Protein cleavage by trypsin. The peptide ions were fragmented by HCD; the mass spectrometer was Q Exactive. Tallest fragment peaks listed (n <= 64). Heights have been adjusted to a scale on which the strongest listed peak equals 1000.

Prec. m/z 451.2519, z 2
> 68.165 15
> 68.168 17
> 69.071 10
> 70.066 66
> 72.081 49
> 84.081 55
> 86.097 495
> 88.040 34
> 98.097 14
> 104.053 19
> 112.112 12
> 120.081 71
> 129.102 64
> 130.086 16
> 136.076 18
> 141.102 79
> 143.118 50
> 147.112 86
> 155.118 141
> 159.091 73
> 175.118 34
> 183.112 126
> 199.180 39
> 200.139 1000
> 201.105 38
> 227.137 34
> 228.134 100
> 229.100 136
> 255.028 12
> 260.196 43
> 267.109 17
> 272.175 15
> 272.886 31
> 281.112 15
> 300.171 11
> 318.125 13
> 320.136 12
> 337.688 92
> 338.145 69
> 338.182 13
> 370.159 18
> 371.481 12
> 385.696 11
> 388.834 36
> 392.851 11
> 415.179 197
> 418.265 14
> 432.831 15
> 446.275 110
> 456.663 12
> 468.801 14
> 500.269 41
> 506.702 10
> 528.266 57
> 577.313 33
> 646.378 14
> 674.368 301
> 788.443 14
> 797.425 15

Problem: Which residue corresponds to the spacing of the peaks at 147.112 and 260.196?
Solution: The gap is 113.084, which matches leucine or isoleucine (L/I), residue mass 113.084.

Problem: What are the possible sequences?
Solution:
* NIPMWLK - 99%

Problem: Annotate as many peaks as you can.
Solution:
70.066  imm(P)
84.081  imm(K-NH3)
86.097  imm(L/I)
104.053  imm(M)
129.102  y1-H2O
130.086  y1-NH3
147.112  y1
159.091  imm(W)
200.139  a2
201.105  int. PM-CO
228.134  b2
229.100  int. PM
260.196  y2
272.175  int. WL-CO
300.171  int. WL
318.125  int. MW
337.688  y5++
415.179  int. PMW
446.275  y3
528.266  int. IPMW
577.313  y4
674.368  y5

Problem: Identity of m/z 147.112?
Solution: m/z: 147.112 | Ion: y1 | Description: the last residue (K), charge 1+

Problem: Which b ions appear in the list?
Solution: b2.

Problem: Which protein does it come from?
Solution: RNA-binding protein VTS1 (VTS1, Q08831), residues 455 to 461.